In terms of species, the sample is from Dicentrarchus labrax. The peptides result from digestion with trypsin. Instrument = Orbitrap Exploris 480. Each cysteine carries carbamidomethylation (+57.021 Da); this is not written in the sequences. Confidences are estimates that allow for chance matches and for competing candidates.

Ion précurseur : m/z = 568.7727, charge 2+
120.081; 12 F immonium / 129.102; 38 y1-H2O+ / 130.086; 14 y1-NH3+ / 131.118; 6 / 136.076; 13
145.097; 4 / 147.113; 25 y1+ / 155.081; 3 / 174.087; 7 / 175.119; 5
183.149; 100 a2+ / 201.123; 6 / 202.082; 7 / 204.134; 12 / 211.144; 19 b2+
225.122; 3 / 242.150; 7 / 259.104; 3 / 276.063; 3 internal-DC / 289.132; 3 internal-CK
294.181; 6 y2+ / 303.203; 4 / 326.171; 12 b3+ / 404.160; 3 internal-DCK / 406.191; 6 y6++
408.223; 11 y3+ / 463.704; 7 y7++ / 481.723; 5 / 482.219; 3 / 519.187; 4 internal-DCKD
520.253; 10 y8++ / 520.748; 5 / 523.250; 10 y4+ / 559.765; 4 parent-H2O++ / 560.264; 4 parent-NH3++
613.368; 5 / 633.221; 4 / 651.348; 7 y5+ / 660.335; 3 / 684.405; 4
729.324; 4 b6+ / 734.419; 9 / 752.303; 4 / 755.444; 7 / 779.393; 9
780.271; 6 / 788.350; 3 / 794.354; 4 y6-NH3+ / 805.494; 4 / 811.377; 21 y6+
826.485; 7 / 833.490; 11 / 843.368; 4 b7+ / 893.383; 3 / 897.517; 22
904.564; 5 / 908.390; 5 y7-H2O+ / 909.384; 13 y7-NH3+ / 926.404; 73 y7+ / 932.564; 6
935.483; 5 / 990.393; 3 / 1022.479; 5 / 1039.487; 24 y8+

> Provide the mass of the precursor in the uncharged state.
Subtract 1.00728 from the m/z and multiply the result by 2: 1135.531 Da.

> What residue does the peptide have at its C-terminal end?
Lysine, written K.

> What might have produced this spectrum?
PIDCKDNFK (confident)

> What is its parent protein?
Complement component 6, duplicate 2 (LOC127370008, A0A8C4NZE6), residues 233 to 241.

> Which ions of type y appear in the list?
y1, y2, y3, y4, y5, y6, y7 and y8.

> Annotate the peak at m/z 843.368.
The identity of the m/z 843.368 peak is b7+: the first 7 residues (PIDCKDN), charge 1+.